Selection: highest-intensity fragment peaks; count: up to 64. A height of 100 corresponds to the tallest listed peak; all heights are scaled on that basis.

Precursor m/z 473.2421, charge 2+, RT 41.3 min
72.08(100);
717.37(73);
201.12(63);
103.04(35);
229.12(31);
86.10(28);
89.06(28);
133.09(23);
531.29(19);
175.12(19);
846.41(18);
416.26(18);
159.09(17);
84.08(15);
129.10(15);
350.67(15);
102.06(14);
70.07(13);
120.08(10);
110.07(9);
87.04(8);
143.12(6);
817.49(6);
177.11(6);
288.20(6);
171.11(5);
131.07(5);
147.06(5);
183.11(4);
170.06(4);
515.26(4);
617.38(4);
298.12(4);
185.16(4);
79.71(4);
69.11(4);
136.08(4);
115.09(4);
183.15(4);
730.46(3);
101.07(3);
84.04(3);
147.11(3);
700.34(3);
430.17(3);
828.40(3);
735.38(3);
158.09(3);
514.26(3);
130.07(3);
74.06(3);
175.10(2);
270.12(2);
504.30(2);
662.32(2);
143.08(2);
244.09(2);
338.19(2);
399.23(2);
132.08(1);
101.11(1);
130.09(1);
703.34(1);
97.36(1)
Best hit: VEWDQIR
Match confidence: 99%
Modified residues: none; Calculated mass: 944.4716 Da; Precursor mass error: -2.0 ppm; Explained intensity: 63%; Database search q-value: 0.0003; Measured neutral mass: 944.470 Da; Order not shown by the fragments: none
Peaks accounted for:
imm. V 72.08
imm. E-H2O 84.04
imm. L/I 86.10
imm. Q 101.07
imm. E 102.06
y1-NH3 158.09
imm. W 159.09
y1 175.12
a2 201.12
b2 229.12
internal DQ 244.09
y2 288.20
y5-NH3^2 350.67
y3-NH3 399.23
y3 416.26
internal WDQ 430.17
y4-NH3 514.26
y4 531.29
y5-NH3 700.34
y5 717.37
y6-H2O 828.40
y6 846.41

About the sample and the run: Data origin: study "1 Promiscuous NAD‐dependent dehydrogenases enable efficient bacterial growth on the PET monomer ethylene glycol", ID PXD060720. The sample was prepared from Paracoccus denitrificans SD1. Proteolysis: trypsin. Recorded with HCD fragmentation (instrument: Orbitrap Exploris 480).